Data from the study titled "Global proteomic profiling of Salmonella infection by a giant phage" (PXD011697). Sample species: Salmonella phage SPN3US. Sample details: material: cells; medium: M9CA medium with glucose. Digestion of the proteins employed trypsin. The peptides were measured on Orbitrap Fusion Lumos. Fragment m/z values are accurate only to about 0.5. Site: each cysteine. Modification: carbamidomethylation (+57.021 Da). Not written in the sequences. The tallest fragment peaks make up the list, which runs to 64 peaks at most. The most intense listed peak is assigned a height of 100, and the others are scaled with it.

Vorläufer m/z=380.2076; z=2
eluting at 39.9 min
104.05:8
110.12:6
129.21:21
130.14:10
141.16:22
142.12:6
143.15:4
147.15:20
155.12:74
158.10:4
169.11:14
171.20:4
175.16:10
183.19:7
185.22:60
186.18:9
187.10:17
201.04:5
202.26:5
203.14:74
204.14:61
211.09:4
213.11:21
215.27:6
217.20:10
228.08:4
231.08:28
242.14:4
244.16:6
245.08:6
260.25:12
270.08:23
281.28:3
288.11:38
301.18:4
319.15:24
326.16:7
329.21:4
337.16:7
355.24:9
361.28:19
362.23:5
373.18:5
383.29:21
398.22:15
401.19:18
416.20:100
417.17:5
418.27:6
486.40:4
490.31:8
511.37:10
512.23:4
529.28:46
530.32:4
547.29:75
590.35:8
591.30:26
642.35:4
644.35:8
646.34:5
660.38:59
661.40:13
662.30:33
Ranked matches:
  VMLPDGK: confident, 99%
Mods: none | Elemental formula: C33H58N8O10S | Mass error: +1.3 ppm | Share of listed intensity explained: 44% | From protein: Uncharacterized protein (SPN3US_0039, G5DED2) | Neutral mass: 758.401 Da | Residues whose order the peaks leave open: none
Peak annotations:
imm. M	104.05
y1	147.15
y2-17	187.10
a2	203.14
y2	204.14
b2-18	213.11
b2	231.08
y3-18	301.18
y3	319.15
b3-18	326.16
y4-18	398.22
y4	416.20
y4+i	417.17
y5	529.28
y5+i	530.32
y6-18	642.35
y6	660.38
y6+i	661.40